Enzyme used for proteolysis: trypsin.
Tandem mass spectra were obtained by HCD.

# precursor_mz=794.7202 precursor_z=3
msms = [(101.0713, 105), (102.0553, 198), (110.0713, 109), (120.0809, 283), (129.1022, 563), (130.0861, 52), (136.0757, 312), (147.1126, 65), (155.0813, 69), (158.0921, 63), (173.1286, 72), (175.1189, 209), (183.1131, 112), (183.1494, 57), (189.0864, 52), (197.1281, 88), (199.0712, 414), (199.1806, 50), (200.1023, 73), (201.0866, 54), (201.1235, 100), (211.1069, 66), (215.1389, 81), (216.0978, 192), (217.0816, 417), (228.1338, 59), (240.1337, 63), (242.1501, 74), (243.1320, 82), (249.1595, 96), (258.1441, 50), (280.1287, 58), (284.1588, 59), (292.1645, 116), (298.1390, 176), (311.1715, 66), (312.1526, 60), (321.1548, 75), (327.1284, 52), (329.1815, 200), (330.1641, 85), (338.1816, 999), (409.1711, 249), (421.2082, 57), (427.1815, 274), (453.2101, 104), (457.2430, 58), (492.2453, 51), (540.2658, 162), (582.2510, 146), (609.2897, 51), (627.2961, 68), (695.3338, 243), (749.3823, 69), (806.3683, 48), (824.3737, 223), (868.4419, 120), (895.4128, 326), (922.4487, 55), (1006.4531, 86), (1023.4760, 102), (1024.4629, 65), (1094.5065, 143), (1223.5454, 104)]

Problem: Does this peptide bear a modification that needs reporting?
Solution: Yes. To be listed: cyclisation to pyroglutamate on the N-terminus.

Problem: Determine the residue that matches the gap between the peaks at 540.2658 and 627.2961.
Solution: For a gap of 87.0303, the match is serine (S), with residue mass 87.0320.

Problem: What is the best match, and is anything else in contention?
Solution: [Gln->pyro-Glu]-QVSELSQLYKEAQAELEDYR (99%)

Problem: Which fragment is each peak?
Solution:
338.1816 y2
217.0816 int(SE)
199.0712 int(SE-18)
895.4128 y7
136.0757 imm Y
427.1815 b4
409.1711 b4-18
695.3338 y5
824.3737 y6
175.1189 y1
329.1815 int(LSQ)
102.0553 imm E
216.0978 int(SQ)
298.1390 b3
540.2658 b5
582.2510 y4
1094.5065 y9
868.4419 b8
292.1645 int(YK)
183.1131 a2
101.0713 imm Q
1223.5454 y10
453.2101 y3
1023.4760 y8
201.1235 int(LS)
1006.4531 y8-17
330.1641 int(SEL)
243.1320 int(EL)
215.1389 int(EL-28)
321.1548 y2-17
242.1501 int(QL)
200.1023 int(AQ)
173.1286 int(LS-28)
627.2961 b6
211.1069 b2
311.1715 int(LSQ-18)
158.0921 y1-17
240.1337 int(KE-18)
312.1526 int(SEL-18)
457.2430 int(KEAQ)
280.1287 b3-18
421.2082 int(YKE)
201.0866 int(EA)
189.0864 int(SE-28)
609.2897 b6-18
492.2453 int(SQLY)
258.1441 int(KE)
806.3683 y6-18

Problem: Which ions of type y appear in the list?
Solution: y1, y2, y3, y4, y5, y6, y7, y8, y9 and y10.

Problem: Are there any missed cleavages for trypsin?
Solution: 1 in total, after K10.

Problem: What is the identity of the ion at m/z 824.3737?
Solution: The m/z 824.3737 peak is y6, meaning the last 6 residues (ELEDYR), charge 1+.

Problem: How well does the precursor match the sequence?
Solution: 0.0 ppm, based on a calculated m/z of 794.7202.